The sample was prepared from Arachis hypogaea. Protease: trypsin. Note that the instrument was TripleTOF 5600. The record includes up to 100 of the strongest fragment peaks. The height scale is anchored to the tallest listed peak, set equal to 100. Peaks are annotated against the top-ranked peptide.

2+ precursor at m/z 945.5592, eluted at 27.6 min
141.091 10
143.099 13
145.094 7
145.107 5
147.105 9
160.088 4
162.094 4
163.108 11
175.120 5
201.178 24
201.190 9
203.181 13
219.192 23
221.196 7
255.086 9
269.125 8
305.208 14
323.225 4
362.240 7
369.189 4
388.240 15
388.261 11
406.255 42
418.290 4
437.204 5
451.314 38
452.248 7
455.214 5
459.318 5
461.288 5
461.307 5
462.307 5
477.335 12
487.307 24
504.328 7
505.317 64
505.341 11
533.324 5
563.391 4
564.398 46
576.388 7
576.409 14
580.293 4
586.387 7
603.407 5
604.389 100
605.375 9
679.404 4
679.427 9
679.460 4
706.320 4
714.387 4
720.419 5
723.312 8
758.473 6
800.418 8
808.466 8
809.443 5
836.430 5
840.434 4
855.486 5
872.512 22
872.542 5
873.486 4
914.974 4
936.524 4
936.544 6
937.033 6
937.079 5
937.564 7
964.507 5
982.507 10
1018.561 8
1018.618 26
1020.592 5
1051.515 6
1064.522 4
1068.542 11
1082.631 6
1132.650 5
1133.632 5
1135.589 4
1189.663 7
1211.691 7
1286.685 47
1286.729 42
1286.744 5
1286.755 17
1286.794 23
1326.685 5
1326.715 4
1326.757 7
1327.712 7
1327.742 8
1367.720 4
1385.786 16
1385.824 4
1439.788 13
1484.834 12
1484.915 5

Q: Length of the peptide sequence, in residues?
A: Its length is 12 residues.

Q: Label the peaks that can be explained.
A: 269.125 [internal PGN], 305.208 [intact tag], 406.255 [b1], 451.314 [y1], 455.214 [internal PLED], 477.335 [a2], 487.307 [b2-H2O], 505.317 [b2], 564.398 [y2], 576.409 [a3], 586.387 [b3-H2O], 604.389 [b3], 679.427 [y3], 758.473 [b5], 808.466 [y4], 855.486 [b6-NH3], 872.512 [b6], 936.544 [precursor-H2O^2], 937.033 [precursor-NH3^2], 1018.618 [y6], 1082.631 [b8], 1132.650 [y7], 1189.663 [y8], 1211.691 [b9], 1286.729 [y9], 1326.715 [b10], 1385.786 [y10], 1439.788 [b11], 1484.834 [y11]

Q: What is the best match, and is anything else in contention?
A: [+304.2054]-TVVPGNPLEDIK[+304.2054], probability 0.99

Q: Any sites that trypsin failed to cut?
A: None present.

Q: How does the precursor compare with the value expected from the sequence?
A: The error is -2.4 ppm relative to the theoretical m/z of 945.5614.